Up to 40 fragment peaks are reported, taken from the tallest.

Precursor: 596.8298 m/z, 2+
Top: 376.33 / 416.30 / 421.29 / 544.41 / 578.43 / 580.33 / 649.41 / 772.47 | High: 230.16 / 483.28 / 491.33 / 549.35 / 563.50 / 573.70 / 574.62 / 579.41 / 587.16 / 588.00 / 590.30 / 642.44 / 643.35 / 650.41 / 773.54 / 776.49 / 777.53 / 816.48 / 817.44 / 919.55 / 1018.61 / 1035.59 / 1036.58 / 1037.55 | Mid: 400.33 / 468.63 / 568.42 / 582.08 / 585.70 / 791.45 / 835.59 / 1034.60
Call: [+229.1629]-QADLDFVR 0.99
Formula: C50[13C]4H86N13[15N]O16 | Calculated mass: 1191.6451 Da | Backbone bonds with an ion: 5 of 7 | Residues the ladder does not order: A2-D3, L4-D5
Labelled peaks: 421.29 y3, 772.47 b5, 544.41 b3, 649.41 y5, 919.55 b6, 773.54 b5 13C, 1018.61 b7, 650.41 y5 13C, 835.59 y7

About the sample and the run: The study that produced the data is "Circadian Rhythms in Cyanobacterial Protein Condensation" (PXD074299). Taxonomy: Synechococcus elongatus PCC 7942 = FACHB-805. Digestion enzyme: trypsin. The measurements used Orbitrap Fusion Lumos as the mass spectrometer and CID for fragmentation. Fragment m/z values are accurate only to about 0.5.